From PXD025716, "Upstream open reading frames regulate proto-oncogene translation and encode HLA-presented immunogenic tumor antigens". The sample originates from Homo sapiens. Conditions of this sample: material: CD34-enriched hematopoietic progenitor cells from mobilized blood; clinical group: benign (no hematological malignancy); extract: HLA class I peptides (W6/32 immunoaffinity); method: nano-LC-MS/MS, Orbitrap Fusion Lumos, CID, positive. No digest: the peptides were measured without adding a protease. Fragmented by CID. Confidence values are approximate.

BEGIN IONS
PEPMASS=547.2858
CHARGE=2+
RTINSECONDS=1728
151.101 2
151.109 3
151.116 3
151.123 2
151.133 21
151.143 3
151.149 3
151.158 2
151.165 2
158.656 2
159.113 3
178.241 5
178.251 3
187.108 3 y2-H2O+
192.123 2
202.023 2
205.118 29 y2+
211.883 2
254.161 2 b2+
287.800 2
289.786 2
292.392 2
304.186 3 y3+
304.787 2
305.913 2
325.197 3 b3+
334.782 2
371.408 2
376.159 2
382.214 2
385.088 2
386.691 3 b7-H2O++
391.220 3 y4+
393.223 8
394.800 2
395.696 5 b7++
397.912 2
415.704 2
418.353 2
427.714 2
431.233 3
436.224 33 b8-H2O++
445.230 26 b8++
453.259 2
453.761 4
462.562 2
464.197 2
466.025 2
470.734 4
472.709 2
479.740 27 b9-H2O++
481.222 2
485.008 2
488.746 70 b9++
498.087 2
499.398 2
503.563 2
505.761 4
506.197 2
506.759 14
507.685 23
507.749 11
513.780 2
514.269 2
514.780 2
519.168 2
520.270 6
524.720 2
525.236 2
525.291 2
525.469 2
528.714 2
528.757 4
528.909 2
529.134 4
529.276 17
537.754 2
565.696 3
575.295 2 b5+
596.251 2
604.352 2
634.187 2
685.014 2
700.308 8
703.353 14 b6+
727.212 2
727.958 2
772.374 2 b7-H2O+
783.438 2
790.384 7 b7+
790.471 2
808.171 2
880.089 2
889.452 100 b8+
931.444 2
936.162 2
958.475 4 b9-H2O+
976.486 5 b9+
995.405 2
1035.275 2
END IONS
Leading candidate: RPASYQSVSV
Confidence in the match: secure
Mods: none
Elemental formula: C47H76N14O16
Theoretical neutral mass: 1092.5564 Da
Mass error: +0.6 ppm
Backbone bonds with an ion: 7 of 9
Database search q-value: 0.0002
Order not shown by the fragments: R1-P2, S4-Y5